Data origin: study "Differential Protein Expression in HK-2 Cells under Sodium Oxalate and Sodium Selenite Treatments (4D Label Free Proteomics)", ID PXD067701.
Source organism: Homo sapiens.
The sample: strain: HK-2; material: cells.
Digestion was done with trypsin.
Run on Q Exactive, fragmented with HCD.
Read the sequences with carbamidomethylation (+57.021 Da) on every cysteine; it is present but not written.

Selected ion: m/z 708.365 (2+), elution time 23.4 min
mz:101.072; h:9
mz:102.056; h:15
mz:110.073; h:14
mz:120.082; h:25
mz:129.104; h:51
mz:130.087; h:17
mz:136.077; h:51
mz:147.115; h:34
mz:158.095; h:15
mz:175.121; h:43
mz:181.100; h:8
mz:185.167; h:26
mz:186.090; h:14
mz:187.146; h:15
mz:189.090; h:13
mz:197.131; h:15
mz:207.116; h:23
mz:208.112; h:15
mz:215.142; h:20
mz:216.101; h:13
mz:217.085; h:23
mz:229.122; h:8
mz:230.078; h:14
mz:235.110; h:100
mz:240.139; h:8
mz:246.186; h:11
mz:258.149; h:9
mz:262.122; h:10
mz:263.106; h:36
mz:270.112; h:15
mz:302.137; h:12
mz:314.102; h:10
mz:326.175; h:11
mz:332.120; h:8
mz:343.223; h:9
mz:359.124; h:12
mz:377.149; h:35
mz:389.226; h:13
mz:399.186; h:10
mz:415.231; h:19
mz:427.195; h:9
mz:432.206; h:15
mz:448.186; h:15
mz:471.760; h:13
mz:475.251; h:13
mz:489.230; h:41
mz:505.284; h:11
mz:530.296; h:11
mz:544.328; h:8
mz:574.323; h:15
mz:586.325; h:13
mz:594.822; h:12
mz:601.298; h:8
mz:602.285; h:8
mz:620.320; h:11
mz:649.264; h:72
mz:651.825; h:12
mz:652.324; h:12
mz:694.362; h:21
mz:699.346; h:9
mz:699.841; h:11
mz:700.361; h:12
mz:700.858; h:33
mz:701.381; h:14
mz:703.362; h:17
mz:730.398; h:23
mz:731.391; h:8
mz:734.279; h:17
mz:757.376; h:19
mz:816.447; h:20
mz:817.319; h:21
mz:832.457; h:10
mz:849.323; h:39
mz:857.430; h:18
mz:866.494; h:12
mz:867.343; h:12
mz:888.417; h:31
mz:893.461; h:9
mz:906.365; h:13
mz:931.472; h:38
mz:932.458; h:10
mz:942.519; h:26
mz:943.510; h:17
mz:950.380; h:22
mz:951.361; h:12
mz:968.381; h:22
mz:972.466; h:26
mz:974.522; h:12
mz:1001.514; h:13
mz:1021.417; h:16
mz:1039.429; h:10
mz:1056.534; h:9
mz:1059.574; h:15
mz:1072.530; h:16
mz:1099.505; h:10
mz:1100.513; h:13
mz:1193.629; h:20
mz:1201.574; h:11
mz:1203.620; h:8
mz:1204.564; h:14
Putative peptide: LTEAIMHDCVVK
Estimated confidence: almost certain
Modified residues: only the fixed ones | Molecular formula: C60H102N16O19S2 | Monoisotopic mass: 1414.6949 Da | Backbone bonds with an ion: 10 of 11 | Measured neutral mass: 1414.715 Da
Peak identities: y1-H2O = 129.104, y1 = 147.115, y7 = 888.417, b2 = 215.142, y6 = 757.376, b4 = 415.231, y1-NH3 = 130.087, y9 = 1072.530, b2-H2O = 197.131, a2 = 187.146, immonium E = 102.056, immonium H = 110.073, y8 = 1001.514, y11^2 iso1 = 652.324, y11^2 = 651.825, y4 = 505.284, y5 = 620.320, b3-H2O = 326.175, y2 = 246.186, y10 = 1201.574, parent-NH3^2 = 699.841, parent-H2O^2 = 699.346, y10^2 = 601.298